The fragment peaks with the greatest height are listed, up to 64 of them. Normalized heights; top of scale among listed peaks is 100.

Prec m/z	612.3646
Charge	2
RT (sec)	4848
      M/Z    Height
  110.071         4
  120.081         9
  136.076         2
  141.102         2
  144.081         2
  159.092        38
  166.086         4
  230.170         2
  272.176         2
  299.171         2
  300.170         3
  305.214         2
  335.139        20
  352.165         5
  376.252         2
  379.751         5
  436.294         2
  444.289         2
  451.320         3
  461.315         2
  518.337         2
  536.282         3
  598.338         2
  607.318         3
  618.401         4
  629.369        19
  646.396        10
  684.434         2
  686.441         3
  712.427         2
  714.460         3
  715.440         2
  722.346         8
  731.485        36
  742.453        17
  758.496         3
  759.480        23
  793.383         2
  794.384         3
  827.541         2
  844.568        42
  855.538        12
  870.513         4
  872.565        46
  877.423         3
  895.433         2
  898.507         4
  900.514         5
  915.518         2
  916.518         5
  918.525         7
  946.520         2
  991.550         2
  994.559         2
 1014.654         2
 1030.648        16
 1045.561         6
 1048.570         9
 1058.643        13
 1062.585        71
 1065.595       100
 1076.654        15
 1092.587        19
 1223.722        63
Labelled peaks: 166.086 (y1), 352.165 (y2), 461.315 (b1), 518.337 (b2), 646.396 (b3), 759.480 (b4), 872.565 (b5), 1058.643 (b6), 629.369 (b3-17), 742.453 (b4-17), 855.538 (b5-17), 618.401 (a3), 731.485 (a4), 844.568 (a5), 1030.648 (a6), 1223.722 (parent), 299.171 (internal GQI), 120.081 (imm F), 159.092 (imm W), 305.214 (cleaved tag)
Likeliest peptide: (tmtpro)-RGQILWF [99%]
Intensity explained: 51%
Cleavage: one end was not made by the enzyme

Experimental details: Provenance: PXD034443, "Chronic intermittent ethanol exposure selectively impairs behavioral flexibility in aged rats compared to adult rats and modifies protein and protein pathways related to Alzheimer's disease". The sample material stems from Rattus norvegicus. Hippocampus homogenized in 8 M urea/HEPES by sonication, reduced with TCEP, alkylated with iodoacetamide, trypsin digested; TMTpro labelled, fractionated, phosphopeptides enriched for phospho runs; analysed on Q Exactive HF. Experimental condition: material: hippocampus; time: aged (70 weeks old at start); tmt mix: ethanol gavage and water gavage rats; fraction: 18. Digestion: trypsin. For these measurements the instrument was Q Exactive HF.